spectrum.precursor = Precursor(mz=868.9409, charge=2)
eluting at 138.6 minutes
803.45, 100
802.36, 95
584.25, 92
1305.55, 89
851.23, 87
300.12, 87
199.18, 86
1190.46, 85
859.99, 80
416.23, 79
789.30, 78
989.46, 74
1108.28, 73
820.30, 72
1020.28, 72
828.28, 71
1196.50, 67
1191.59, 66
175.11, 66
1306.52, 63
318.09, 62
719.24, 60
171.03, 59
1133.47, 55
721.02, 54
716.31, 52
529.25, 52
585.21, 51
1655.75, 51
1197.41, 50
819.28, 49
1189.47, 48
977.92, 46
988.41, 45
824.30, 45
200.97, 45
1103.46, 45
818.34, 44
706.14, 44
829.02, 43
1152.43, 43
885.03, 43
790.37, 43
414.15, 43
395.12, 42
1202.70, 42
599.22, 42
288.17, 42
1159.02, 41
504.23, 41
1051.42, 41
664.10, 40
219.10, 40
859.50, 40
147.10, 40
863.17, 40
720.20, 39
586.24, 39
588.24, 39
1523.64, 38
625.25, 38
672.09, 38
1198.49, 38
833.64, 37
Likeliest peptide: NVQDFLSLTGIESADK
Match confidence: 90%
Chemical formula: C75H121N19O28
Calculated mass: 1735.8628 Da
Precursor mass error: +2.5 ppm
Share of listed intensity explained: 12%
Backbone bonds with an ion: 6 of 15
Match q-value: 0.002
Source protein: Transcription termination factor 1 (Ttf1, Q62187)
Residues: 523-538
Observed mass: 1735.867 Da
Order not shown by the fragments: N1-V2, Q3-F5, S7-L8, G10-D15
Assigned peaks:
* 147.10 = y1
* 719.24 = y7
* 820.30 = y8
* 859.99 = p-H2O 2+
* 1020.28 = y10
* 1133.47 = y11
* 1523.64 = y14

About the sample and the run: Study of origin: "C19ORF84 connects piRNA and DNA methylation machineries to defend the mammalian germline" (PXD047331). Origin (species): Mus musculus. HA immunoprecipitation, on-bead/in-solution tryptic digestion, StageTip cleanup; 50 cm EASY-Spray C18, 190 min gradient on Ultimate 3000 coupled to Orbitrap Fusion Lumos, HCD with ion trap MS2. The protease used was trypsin. Acquired on Orbitrap Fusion Lumos with HCD. Fragment tolerance: 0.5 m/z.